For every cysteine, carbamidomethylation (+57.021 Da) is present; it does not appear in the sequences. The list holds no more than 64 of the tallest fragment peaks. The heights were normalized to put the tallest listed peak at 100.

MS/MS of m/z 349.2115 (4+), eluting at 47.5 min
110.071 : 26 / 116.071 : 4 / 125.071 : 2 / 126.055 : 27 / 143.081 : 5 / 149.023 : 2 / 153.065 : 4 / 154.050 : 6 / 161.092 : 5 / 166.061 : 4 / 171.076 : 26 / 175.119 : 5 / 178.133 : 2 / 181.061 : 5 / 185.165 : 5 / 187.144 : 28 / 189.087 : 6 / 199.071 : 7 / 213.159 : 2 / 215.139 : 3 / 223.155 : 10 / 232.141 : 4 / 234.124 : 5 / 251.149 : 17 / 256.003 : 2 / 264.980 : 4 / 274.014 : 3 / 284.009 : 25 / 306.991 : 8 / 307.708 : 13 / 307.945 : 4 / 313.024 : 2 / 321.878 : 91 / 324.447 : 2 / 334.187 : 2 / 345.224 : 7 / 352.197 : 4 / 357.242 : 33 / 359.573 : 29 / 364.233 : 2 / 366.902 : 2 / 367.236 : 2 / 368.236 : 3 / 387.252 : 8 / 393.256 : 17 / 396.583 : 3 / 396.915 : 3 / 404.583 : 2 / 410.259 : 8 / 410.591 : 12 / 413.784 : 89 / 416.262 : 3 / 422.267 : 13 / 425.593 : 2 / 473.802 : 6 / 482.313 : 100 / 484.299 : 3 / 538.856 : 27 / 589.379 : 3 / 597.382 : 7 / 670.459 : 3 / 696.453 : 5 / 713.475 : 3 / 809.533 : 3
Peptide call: ESTLHLVLRLRG (99%)
Modified residues: none
Calculated monoisotopic mass: 1392.8201 Da
Mass error: -2.3 ppm
Observed mass: 1392.817 Da
What each peak is:
* 110.071 = Imm-H
* 185.165 = int LV-CO
* 187.144 = int TL-CO
* 189.087 = a2+
* 199.071 = b2-H2O+
* 213.159 = int LV
* 215.139 = int TL
* 223.155 = int LH-CO
* 232.141 = y2+
* 251.149 = int LH
* 307.708 = y5++
* 321.878 = y8+++
* 334.187 = int TLH-H2O
* 345.224 = y3+
* 352.197 = int TLH
* 357.242 = y6++
* 359.573 = y9+++
* 364.233 = int LHL
* 393.256 = y10+++
* 413.784 = y7++
* 422.267 = y11+++
* 473.802 = y8-NH3++
* 482.313 = y8++
* 484.299 = y4-NH3+
* 538.856 = y9++
* 589.379 = y10++
* 597.382 = y5-NH3+
* 696.453 = y6-NH3+
* 713.475 = y6+
* 809.533 = y7-NH3+

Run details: The sample comes from Homo sapiens. How were the ions fragmented? By HCD.